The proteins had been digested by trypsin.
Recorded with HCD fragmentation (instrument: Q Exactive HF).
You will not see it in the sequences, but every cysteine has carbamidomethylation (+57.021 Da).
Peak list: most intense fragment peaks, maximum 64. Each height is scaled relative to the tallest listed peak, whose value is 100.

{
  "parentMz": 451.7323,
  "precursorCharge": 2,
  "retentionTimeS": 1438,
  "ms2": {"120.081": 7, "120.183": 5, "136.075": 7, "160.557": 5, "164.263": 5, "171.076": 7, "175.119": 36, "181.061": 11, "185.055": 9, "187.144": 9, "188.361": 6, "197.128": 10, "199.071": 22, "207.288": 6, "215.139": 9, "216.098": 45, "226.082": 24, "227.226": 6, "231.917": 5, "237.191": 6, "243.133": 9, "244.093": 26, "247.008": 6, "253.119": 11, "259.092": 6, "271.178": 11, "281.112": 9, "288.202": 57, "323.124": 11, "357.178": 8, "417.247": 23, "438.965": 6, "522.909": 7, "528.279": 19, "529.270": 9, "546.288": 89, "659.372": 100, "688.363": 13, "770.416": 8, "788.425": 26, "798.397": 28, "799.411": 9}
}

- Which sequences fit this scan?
  NELEEIR, probability 99%

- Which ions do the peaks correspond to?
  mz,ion
175.119,y1
288.202,y2
417.247,y3
546.288,y4
659.372,y5
244.093,b2
357.178,b3
271.178,y2-17
528.279,y4-18
226.082,b2-18
216.098,a2
215.139,internal EL-28
243.133,internal EL
259.092,internal EE

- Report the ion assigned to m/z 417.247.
  The peak at m/z 417.247 comes from y3, that is, the last 3 residues (EIR), charge 1+.

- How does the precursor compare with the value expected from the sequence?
  The expected m/z is 451.7325, making the error -0.5 ppm.